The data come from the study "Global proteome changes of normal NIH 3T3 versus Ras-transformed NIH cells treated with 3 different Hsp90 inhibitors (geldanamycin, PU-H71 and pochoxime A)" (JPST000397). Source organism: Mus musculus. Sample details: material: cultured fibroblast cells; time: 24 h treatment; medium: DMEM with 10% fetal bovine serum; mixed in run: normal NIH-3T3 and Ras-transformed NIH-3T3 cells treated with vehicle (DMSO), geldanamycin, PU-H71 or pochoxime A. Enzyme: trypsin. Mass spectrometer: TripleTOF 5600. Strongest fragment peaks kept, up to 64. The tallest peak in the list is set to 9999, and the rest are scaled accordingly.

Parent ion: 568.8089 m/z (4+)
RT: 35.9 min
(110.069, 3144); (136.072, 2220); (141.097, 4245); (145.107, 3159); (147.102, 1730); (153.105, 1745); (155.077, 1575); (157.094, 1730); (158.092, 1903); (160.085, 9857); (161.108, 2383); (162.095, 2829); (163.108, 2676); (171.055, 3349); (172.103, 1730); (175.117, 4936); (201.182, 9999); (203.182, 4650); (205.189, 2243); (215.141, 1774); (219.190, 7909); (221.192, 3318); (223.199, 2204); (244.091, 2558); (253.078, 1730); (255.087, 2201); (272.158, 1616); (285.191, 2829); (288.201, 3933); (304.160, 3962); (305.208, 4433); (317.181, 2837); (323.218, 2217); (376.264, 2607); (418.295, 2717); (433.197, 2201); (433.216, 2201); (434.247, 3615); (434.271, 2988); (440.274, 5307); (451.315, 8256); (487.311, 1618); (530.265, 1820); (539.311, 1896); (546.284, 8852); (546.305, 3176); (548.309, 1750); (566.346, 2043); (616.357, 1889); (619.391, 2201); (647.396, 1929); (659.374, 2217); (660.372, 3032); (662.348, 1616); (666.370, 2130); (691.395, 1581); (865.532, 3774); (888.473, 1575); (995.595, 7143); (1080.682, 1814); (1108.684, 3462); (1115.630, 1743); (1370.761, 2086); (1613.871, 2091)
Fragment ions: 175.12 -> y1 +R, 304.16 -> y2 +E, 433.20 -> y3 +E, 546.28 -> y4 +L, 659.37 -> y5 +L, 434.25 -> b1 +[+304.2054]-E, 995.60 -> b3 +K[+304.2054]E, 1108.68 -> b4 +I, 1370.76 -> b6 +FD, 1613.87 -> b8 +NE, 158.09 -> y1-NH3, 1080.68 -> a4
Leading candidate: [+304.2054]-EK[+304.2054]EIFDNELLEER
Chance of being right: 0.99
Elemental formula: C86[13C]14H162N24[15N]2O33
Calculated monoisotopic mass: 2271.2208 Da
Mass error: -6.3 ppm
Bond coverage: 9 of 12
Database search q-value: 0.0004
Source protein: PWWP domain-containing DNA repair factor 3A (Pwwp3a, Q6DID5)
Residues: 665-677